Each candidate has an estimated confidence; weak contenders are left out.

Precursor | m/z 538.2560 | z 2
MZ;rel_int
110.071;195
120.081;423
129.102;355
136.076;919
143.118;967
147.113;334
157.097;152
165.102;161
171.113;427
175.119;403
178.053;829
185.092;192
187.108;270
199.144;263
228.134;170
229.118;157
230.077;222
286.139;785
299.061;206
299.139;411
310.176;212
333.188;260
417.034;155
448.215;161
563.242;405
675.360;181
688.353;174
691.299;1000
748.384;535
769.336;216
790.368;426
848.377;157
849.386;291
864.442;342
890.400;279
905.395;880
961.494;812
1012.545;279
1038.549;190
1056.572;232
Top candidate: GLDVQDDGTR (99%)
Elemental formula: C42H70N14O19 | Precursor error: +3.0 ppm | Bond coverage: 7 of 9 | Measured neutral mass: 1074.497 Da
Fragment assignments: a2 at 143.118, b2 at 171.113, y1 at 175.119, b3 at 286.139, y3 at 333.188, y4 at 448.215, y5 at 563.242, y6 at 691.299, y7 at 790.368, y8 at 905.395

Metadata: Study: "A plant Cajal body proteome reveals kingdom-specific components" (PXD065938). Organism of origin: Nicotiana benthamiana. Sample details: material: leaf nuclear fractions and isolated Cajal bodies; extract: fluorescence-activated sorted nuclei and particles, crosslink reversed; method: label-free, Orbitrap Exploris 480, top20 HCD; pooled peak list. The proteins had been digested by trypsin. Peaks come from MaxQuant's processed lists, in which most multiply charged fragments are given as 1+.